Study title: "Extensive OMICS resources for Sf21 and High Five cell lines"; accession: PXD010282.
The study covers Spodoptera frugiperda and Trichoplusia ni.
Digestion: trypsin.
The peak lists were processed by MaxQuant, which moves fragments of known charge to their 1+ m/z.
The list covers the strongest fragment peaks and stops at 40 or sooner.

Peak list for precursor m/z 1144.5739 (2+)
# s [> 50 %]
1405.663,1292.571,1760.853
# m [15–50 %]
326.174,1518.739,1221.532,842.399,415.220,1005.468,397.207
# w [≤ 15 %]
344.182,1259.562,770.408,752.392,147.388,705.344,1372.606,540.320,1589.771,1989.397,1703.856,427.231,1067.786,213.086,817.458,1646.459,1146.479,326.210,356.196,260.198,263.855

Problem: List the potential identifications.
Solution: ETIALGNAILASEYHSNDEIK
Confidence: confident

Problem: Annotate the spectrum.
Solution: b2-H2O at 213.09, y2 at 260.20, b3-H2O at 326.17, b3 at 344.18, int ALGN at 356.20, b4-H2O at 397.21, b4 at 415.22, y6 at 705.34, b8-H2O at 752.39, b8 at 770.41, y7 at 842.40, y8 at 1005.47, y10 at 1221.53, y11 at 1292.57, y12 at 1405.66, y13 at 1518.74, y14 at 1589.77, y15 at 1703.86, y16 at 1760.85